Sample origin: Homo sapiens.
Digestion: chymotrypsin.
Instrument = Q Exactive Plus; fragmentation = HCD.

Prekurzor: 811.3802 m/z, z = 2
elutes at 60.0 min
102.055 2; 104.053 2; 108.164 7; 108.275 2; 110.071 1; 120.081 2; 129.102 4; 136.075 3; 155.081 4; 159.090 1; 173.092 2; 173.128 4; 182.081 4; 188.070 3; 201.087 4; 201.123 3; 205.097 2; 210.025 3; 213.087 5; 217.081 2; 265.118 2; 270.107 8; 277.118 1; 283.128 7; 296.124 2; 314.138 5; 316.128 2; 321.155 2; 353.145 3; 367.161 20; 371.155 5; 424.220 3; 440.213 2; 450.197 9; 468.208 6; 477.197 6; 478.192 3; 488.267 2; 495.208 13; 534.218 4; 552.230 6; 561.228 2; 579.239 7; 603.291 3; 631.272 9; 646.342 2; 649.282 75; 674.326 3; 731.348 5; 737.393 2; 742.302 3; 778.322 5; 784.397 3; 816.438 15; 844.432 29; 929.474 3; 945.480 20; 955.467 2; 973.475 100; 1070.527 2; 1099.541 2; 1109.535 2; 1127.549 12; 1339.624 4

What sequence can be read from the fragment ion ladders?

The neutral mass is 1620.746 Da for the 2+ precursor at m/z 811.3802.

Take water plus a proton (19.018) as the start and read the y series from the C-terminus:
y1 182.081: +163.063 = Y
y2 283.128: +101.047 = T
y4 495.208: +212.080 = possibly D + P (order not shown)
y5 552.230: +57.022 = G
y6 649.282: +97.052 = P
y7 778.322: +129.040 = E
Interval from the last y ion to the full peptide (MH+): 843.43 = a stretch that the mass alone does not identify

The b series is read from the N-terminus and starts from a proton (1.007):
b2 201.123: +200.116 = possibly L/I + S, or T + V (order not shown)
b4 488.267: +287.144 = possibly M + R, or T + W (order not shown)
b5 603.291: +115.024 = D
b6 674.326: +71.035 = A
b7 731.348: +57.022 = G
b8 844.432: +113.084 = L/I
b9 973.475: +129.043 = E
b10 1070.527: +97.052 = P
b11 1127.549: +57.022 = G
b13 1339.624: +212.075 = possibly D + P (order not shown)
Delta (MH+ - H2O - last b): 264.12 = possibly T + Y (order not shown)

Combined: [200.116][287.144]DAGLEPG[212.075]TY. These steps give only the mass of each gap. Read L as L or I.

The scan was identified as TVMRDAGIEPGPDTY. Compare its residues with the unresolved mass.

- TV: calculated 200.116, observed 200.116
- MR: calculated 287.142, observed 287.144
- PD: calculated 212.080, observed 212.075
The whole peptide comes to 1620.745 Da, against 1620.746 measured.

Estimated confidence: 99%
What each peak is: y1 = 182.081, y2 = 283.128, y4 = 495.208, y5 = 552.230, y6 = 649.282, y7 = 778.322, b2 = 201.123, b4 = 488.267, b5 = 603.291, b6 = 674.326, b7 = 731.348, b8 = 844.432, b9 = 973.475, b10 = 1070.527, b11 = 1127.549, b13 = 1339.624, y2-H2O = 265.118, y4-H2O = 477.197, y5-H2O = 534.218, y6-H2O = 631.272, b9-H2O = 955.467, b11-H2O = 1109.535, a2 = 173.128, a8 = 816.438, a9 = 945.480, int PG = 155.081, int PD = 213.087, int DT = 217.081, int GPD = 270.107, int PGPD = 367.161, int GPDT = 371.155, int PGPDT = 468.208, immonium E = 102.055, immonium M = 104.053, immonium Y = 136.075